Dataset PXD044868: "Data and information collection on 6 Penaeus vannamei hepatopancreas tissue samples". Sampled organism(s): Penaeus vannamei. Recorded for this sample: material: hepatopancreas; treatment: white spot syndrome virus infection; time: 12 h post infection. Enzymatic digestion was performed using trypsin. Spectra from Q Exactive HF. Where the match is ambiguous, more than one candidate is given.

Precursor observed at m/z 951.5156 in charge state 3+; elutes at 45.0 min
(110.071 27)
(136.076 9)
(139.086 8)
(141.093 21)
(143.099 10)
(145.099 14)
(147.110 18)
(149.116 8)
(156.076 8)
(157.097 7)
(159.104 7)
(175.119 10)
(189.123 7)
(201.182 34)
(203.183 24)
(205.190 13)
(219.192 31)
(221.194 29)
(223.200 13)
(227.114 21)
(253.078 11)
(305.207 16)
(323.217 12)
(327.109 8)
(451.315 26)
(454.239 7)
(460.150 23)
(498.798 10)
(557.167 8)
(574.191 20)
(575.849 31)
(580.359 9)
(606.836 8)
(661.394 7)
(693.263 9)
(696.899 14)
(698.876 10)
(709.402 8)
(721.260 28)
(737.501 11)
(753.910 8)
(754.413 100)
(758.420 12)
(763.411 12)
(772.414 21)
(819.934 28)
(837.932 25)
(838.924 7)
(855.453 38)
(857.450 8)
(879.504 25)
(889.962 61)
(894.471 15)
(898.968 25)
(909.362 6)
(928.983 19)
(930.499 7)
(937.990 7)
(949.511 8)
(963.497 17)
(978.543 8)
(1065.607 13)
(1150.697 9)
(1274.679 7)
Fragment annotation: y1+ (451.315), y2+ (580.359), y3+ (709.402), y5+ (879.504), y7+ (1065.607), y14++ (928.983), b4++ (498.798), b6++ (606.836), b8++ (698.876), b9++ (772.414), b10++ (837.932), b11++ (894.471), b12++ (937.990), y13-H2O++ (855.453), b9-H2O++ (763.411)
Putative IDs:
#1 (+304.21)-SGK(+304.21)DESPSFMLSVGLEEK(+304.21), 99%
Mods: an iTRAQ 8-plex tag on the N-terminus, an iTRAQ 8-plex tag on K3 and an iTRAQ 8-plex tag on K18; Calculated monoisotopic mass: 2851.5405 Da; Mass error: -5.5 ppm; Matched intensity: 23%; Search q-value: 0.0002; Observed mass: 2851.525 Da; Stretches of unproven order: S1-D4, E5-S6, P7-S8, G14-L15